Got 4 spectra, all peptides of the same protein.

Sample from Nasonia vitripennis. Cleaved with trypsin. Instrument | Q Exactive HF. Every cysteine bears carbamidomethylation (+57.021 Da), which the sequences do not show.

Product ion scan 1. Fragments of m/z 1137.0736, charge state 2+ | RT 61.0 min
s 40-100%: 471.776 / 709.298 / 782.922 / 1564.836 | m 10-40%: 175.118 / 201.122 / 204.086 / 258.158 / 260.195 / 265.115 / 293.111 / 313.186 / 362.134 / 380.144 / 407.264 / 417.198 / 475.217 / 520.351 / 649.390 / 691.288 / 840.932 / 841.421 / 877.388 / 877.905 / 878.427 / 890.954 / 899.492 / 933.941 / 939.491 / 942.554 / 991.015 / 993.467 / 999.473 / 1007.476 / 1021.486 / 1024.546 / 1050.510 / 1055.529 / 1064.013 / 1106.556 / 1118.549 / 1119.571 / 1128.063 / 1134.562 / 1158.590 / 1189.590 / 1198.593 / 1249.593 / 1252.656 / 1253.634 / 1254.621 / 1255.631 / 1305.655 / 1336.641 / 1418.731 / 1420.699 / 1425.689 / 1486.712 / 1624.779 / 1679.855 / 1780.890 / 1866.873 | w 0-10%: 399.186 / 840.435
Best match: YESLTDPSKLDSCKELFIK [0.99]
Marked peaks: 201.122 is int(SL); 260.195 is y2; 265.115 is a2; 293.111 is b2; 313.186 is int(PSK); 362.134 is b3-H2O; 380.144 is b3; 407.264 is y3; 417.198 is int(SLTD); 475.217 is b4-H2O; 520.351 is y4; 649.390 is y5; 691.288 is b6-H2O; 709.298 is b6; 782.922 is y13++; 840.435 is y14++; 840.932 is y14++ iso1; 877.388 is b15++; 890.954 is y15++; 933.941 is b16++; 991.015 is y17++; 1007.476 is b17++; 1021.486 is b9; 1024.546 is y8; 1055.529 is y18++; 1064.013 is b18++; 1128.063 is p-H2O++; 1134.562 is b10; 1249.593 is b11; 1252.656 is y10; 1564.836 is y13; 1679.855 is y14; 1780.890 is y15; 1866.873 is b16

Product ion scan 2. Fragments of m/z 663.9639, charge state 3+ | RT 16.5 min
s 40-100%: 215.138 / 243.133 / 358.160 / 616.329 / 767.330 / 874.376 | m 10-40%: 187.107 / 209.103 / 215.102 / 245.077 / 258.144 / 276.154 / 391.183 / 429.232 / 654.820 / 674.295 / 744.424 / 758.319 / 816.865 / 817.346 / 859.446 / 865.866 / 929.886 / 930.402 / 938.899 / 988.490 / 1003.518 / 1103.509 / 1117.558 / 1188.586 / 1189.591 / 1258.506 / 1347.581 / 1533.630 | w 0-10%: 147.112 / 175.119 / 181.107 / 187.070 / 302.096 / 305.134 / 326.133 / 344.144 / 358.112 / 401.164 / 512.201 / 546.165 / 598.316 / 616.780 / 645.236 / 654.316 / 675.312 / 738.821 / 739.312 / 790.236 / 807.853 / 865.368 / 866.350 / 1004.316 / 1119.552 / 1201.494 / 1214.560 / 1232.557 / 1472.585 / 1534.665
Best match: IEDVGEDEDEDKPKDEK [0.99]
Marked peaks: 147.112 is y1; 187.070 is int(GE); 187.107 is int(DV-CO); 215.102 is int(DV); 215.138 is a2; 243.133 is b2; 245.077 is int(ED); 258.144 is y2-H2O; 276.154 is y2; 302.096 is int(GED); 326.133 is int(EDV-H2O); 344.144 is int(EDV); 358.160 is b3; 391.183 is y3; 401.164 is int(EDVG); 598.316 is y5-H2O; 616.329 is y5; 616.780 is y10++; 674.295 is y11++; 738.821 is y12++; 744.424 is y6; 758.319 is b7; 767.330 is y13++; 807.853 is y14-H2O++; 816.865 is y14++; 859.446 is y7; 865.368 is y15-H2O++; 865.866 is y15-NH3++; 874.376 is y15++; 929.886 is y16-H2O++; 938.899 is y16++; 988.490 is y8; 1103.509 is y9; 1214.560 is y10-H2O; 1232.557 is y10; 1347.581 is y11

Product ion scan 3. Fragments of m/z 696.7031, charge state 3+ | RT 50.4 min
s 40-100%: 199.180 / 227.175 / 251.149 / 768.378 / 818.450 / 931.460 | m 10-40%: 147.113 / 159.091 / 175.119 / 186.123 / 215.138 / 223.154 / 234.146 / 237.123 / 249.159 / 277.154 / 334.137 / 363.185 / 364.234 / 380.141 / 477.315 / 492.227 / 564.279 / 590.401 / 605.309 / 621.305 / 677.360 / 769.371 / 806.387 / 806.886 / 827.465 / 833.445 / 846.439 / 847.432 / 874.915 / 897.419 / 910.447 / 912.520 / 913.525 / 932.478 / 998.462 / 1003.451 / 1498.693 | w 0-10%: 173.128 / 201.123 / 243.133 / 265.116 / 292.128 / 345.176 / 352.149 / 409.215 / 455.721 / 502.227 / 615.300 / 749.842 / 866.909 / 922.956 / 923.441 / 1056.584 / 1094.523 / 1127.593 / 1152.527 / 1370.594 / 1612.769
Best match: IILHIKEDQTEYLEESK [0.99]
Marked peaks: 147.113 is y1; 199.180 is a2; 215.138 is int(LE-CO); 223.154 is int(LH-CO); 227.175 is b2; 234.146 is y2; 243.133 is int(LE); 249.159 is int(YL-CO); 251.149 is int(LH); 277.154 is int(YL); 345.176 is y3-H2O; 363.185 is y3; 364.234 is int(ILH); 477.315 is b4; 492.227 is y4; 590.401 is b5; 605.309 is y5; 621.305 is y15+++; 749.842 is y12++; 768.378 is y6; 806.387 is y13++; 806.886 is y13++ iso1; 874.915 is y14++; 897.419 is y7; 922.956 is y15-NH3++; 931.460 is y15++; 998.462 is y8; 1370.594 is y11; 1498.693 is y12

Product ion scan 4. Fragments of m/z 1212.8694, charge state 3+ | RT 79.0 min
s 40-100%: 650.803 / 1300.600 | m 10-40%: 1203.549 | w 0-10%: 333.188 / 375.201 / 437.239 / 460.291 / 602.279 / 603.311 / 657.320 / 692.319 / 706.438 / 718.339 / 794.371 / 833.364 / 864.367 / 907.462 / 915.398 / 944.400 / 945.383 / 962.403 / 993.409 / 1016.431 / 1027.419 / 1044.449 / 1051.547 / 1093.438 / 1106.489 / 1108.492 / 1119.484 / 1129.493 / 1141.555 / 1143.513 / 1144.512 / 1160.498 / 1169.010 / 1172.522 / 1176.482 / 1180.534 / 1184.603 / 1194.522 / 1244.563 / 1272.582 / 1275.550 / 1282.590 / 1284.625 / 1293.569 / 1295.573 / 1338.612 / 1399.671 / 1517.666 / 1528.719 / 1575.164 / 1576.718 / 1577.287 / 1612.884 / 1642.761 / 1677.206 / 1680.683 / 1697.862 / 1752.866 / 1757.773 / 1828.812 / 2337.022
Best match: LGLGFDDDEMTVEEEKADNEVPPLEGDTEEASR [0.99]
Marked peaks: 333.188 is y3; 375.201 is int(GLGF); 437.239 is int(PPLE); 602.279 is y11++; 603.311 is b6; 650.803 is y12++; 692.319 is y6; 718.339 is b7; 833.364 is b8; 864.367 is y8; 944.400 is b9-H2O; 962.403 is b9; 993.409 is y9; 1093.438 is b10; 1106.489 is y10; 1119.484 is b20++; 1160.498 is b21-NH3++; 1169.010 is b21++; 1172.522 is y21++; 1176.482 is b11-H2O; 1203.549 is y11; 1272.582 is y23++; 1275.550 is b12-H2O; 1282.590 is y12-H2O; 1293.569 is b12; 1300.600 is y12; 1399.671 is y13; 1517.666 is y27++; 1528.719 is y14; 1575.164 is y28++; 1642.761 is y15; 1677.206 is y30++; 1680.683 is b15; 1757.773 is y16; 1828.812 is y17; 2337.022 is b21

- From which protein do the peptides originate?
  Heat shock protein 83 (A0A7M7J988).

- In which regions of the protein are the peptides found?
  YESLTDPSKLDSCKELFIK (57-75), IILHIKEDQTEYLEESK (182-198), IEDVGEDEDEDKPKDEK (247-263), LGLGFDDDEMTVEEEKADNEVPPLEGDTEEASR (684-716).

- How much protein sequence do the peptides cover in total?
  12%, that is 86 of 721 residues.